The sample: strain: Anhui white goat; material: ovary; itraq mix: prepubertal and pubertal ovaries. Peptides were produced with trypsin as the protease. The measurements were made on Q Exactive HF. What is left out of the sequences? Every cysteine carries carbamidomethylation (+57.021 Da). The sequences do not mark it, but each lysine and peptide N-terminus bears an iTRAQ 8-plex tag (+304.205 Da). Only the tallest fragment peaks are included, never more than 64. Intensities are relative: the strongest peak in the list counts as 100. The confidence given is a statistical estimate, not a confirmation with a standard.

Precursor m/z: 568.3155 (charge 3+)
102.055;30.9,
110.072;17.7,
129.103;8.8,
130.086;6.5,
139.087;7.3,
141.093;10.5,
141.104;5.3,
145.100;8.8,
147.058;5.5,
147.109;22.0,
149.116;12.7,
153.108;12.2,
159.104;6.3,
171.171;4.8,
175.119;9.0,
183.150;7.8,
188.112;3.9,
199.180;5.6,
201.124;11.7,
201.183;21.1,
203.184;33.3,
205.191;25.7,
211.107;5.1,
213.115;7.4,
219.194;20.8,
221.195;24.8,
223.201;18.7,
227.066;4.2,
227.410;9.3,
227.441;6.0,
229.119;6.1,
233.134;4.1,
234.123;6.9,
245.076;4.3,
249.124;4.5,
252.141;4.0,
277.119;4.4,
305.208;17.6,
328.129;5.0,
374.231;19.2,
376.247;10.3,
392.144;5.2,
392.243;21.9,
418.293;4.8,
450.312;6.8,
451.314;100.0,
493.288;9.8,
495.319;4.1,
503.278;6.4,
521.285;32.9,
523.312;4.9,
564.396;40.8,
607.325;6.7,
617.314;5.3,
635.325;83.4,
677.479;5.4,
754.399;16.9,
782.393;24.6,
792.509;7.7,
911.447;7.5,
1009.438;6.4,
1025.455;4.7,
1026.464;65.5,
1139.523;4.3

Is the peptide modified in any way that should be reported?
No, none.

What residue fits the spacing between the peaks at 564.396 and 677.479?
That is a gap of 113.083, so it matches leucine or isoleucine (L/I) (residue mass 113.084).

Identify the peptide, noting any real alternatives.
SENFEDLLK - almost certain, 99%

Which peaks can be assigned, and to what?
451.314 = y1; 564.396 = y2; 677.479 = y3; 792.509 = y4; 392.243 = b1; 521.285 = b2; 635.325 = b3; 782.393 = b4; 911.447 = b5; 1026.464 = b6; 503.278 = b2-H2O; 617.314 = b3-H2O; 1009.438 = b6-NH3; 493.288 = a2; 607.325 = a3; 754.399 = a4; 201.124 = int DL-CO; 227.066 = int ED-H2O; 229.119 = int DL; 245.076 = int ED; 249.124 = int FE-CO; 277.119 = int FE; 392.144 = int FED; 102.055 = immonium E